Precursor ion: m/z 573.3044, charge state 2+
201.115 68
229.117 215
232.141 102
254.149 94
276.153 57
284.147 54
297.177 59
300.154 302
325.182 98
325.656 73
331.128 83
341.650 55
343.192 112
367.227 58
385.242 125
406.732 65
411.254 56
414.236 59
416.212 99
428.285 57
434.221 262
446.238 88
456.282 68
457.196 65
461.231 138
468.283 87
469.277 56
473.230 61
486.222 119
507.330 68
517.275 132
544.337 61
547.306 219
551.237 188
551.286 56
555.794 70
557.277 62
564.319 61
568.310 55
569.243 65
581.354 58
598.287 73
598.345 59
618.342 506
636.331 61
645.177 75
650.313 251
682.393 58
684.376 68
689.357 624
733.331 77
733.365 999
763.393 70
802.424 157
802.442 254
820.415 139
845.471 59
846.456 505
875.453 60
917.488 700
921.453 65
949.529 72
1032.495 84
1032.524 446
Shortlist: {"LDALDALGTEK": "99%"}
Theoretical neutral mass: 1144.5976 Da
Bonds covered: 8 of 10
Taxon: Caulobacter vibrioides
Observed mass: 1144.594 Da
Order not fixed by the main ion series: G8-T9, E10-K11
Ions assigned:
229.12 → b2
276.15 → y2
300.15 → b3
416.21 → y4-H2O
434.22 → y4
547.31 → y5
618.34 → y6
733.37 → y7
846.46 → y8
917.49 → y9
1032.52 → y10

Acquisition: This sample is of Caulobacter vibrioides NA1000 origin. Sample conditions: strain: NA1000; medium: PYE. Digestion enzyme: trypsin. Instrument = timsTOF Pro.